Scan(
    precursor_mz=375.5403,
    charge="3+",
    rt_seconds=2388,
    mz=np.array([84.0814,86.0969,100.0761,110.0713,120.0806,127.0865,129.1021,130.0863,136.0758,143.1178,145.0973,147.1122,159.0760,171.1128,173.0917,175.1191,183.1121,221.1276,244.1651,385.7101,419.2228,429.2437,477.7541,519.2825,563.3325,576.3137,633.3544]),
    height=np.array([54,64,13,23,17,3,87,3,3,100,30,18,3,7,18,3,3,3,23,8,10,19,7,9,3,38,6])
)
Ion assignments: a2 = 143.12, y1-H2O = 129.10, immonium L/I = 86.10, immonium K-NH3 = 84.08, immonium H = 110.07, y1 = 147.11, y4 = 419.22, y7++ = 385.71, y9++ = 477.75, b2 = 171.11, y6 = 633.35, y1-NH3 = 130.09
Sequences that fit:
  GIPSHTISQGK - 0.99
Mods: none | Chemical formula: C48H81N15O16 | Precursor error: +0.4 ppm | Matched intensity: 67% | Cleavages seen: 5 of 10 | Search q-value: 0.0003 | Taxon: Pseudomonas putida | Order taken from the database: G1-I2, P3-S4, T6-I7, S8-G10

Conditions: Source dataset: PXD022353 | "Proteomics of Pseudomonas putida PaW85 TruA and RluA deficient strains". The sample was sourced from Pseudomonas putida KT2440. Digestion of the proteins employed trypsin. Measured on LTQ Orbitrap XL.